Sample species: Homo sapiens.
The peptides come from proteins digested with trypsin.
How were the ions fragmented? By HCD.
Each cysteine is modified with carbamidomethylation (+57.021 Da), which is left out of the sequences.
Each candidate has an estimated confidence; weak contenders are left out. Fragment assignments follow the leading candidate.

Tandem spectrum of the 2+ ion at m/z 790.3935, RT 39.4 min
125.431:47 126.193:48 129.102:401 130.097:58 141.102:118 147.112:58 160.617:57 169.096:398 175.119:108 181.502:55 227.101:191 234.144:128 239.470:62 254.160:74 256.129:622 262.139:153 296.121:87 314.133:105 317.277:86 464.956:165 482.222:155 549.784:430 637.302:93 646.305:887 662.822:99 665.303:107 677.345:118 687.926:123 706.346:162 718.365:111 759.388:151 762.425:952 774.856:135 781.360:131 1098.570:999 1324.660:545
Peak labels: 147.112 y1 +K, 234.144 y2 +S, 646.305 y6, 759.388 y7 +L, 1098.570 y10 +PEL, 549.784 y10^2, 1324.660 y12 +PE, 662.822 y12^2, 706.346 y13^2 +S, 169.096 b2 +PA, 256.129 b3 +S, 482.222 b5 +PE, 129.102 y1-H2O, 141.102 a2, 227.101 internal-PE, 296.121 internal-SPE-H2O, 314.133 internal-SPE
Call: PASPEPELLPEADSK (99%)
Modified residues: none
Chemical formula: C69H110N16O26
Precursor mass error: -3.3 ppm
Matched intensity: 67%
Bond coverage: 7 of 14
Source protein: Kinesin-like protein KIF1A (KIF1A, Q12756)
Location: 1530-1544
Species: Homo sapiens
Observed mass: 1578.772 Da
Order not shown by the fragments: P1-A2, P4-E5, P6-L8, P10-D13